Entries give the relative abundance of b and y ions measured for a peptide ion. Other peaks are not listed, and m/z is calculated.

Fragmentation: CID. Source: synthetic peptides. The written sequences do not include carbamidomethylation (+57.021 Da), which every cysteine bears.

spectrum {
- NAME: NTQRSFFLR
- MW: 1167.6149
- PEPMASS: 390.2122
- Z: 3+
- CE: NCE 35
"m/z","RelativeIntensity","annotation"
"477.269","10000","y7²⁺"
"435.271","6343","y3"
"527.793","3491","y8²⁺"
"367.683","2323","b6²⁺"
"413.240","1824","y6²⁺"
"216.098","1814","b2"
"288.203","1580","y2"
"175.119","1061","y1"
"218.139","616","y3²⁺"
"441.217","557","b7²⁺"
"582.340","421","y4"
"294.148","298","b5²⁺"
"250.632","280","b4²⁺"
"669.372","264","y5"
"291.674","243","y4²⁺"
"587.290","188","b5"
"335.190","169","y5²⁺"
"500.258","123","b4"
"734.358","62","b6"
"881.426","15","b7"
}

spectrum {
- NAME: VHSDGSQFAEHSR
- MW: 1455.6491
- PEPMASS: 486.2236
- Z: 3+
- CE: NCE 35
"m/z","RelativeIntensity","annotation"
"610.768","10000","y11²⁺"
"429.691","2058","b8²⁺"
"237.135","1700","b2"
"399.210","1393","y3"
"599.290","1267","y5"
"528.253","1057","y4"
"437.712","1028","y7²⁺"
"439.194","1008","b4"
"509.739","798","y9²⁺"
"567.252","788","y10²⁺"
"465.209","767","b9²⁺"
"175.119","763","y1"
"858.374","683","b8"
"746.358","675","y6"
"711.306","609","b7"
"324.167","415","b3"
"679.298","370","y12²⁺"
"220.100","337","b4²⁺"
"598.260","321","b11²⁺"
"262.151","318","y2"
"300.148","237","y5²⁺"
"481.228","235","y8²⁺"
"583.247","227","b6"
"874.417","220","y7"
"200.109","196","y3²⁺"
"356.156","154","b7²⁺"
"1058.454","125","b10"
"264.630","113","y4²⁺"
"496.215","79","b5"
"929.411","76","b9"
"292.127","74","b6²⁺"
"1018.470","26","y9"
"961.449","22","y8"
}

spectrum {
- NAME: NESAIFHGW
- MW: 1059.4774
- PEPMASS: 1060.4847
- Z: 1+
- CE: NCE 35
"m/z","RelativeIntensity","annotation"
"799.373","10000","b7"
"856.395","7007","b8"
"546.246","3713","y4"
"399.178","3528","y3"
"817.399","3276","y7"
"659.330","1469","y5"
"730.367","983","y6"
"662.314","787","b6"
"515.246","621","b5"
"946.442","552","y8"
"402.162","188","b4"
"331.125","9","b3"
}

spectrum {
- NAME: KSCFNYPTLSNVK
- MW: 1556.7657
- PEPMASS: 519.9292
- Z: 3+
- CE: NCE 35
"m/z","RelativeIntensity","annotation"
"637.276","10000","b5"
"800.340","9365","b6"
"379.724","8794","y7²⁺"
"400.673","6685","b6²⁺"
"758.441","5444","y7"
"706.337","2812","b12²⁺"
"447.256","2683","y4"
"661.388","1949","y6"
"499.724","1605","b8²⁺"
"560.340","1442","y5"
"449.200","1394","b7²⁺"
"319.142","1173","b5²⁺"
"461.256","911","y8²⁺"
"376.165","629","b3"
"523.233","599","b4"
"556.266","569","b9²⁺"
"262.120","568","b4²⁺"
"360.224","417","y3"
"656.803","388","b11²⁺"
"599.782","251","b10²⁺"
"591.811","224","y10²⁺"
"715.343","207","y12²⁺"
"280.674","181","y5²⁺"
"246.181","171","y2"
"216.134","147","b2"
"331.198","112","y6²⁺"
"921.504","94","y8"
"998.440","46","b8"
"224.132","36","y4²⁺"
"147.113","35","y1"
"897.392","21","b7"
"518.277","15","y9²⁺"
"1111.524","7","b9"
"1035.547","3","y9"
}

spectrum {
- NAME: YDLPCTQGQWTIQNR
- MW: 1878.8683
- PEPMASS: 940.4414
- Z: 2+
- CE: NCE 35
"m/z","RelativeIntensity","annotation"
"744.854","10000","y12²⁺"
"1002.512","2150","y8"
"801.396","2118","y13²⁺"
"817.432","1523","y6"
"631.352","1230","y5"
"1231.618","995","y10"
"417.220","901","y3"
"1463.662","814","b12"
"1249.531","767","b10"
"1130.570","726","y9"
"878.371","612","b7"
"1063.451","596","b9"
"530.305","529","y4"
"1488.701","518","y12"
"1350.578","385","b11"
"1591.721","378","b13"
"1705.764","253","b14"
"649.265","229","b5"
"1391.648","216","y11"
"750.313","132","b6"
"289.162","84","y2"
"945.490","72","y7"
"279.098","66","b2"
"489.234","47","b4"
}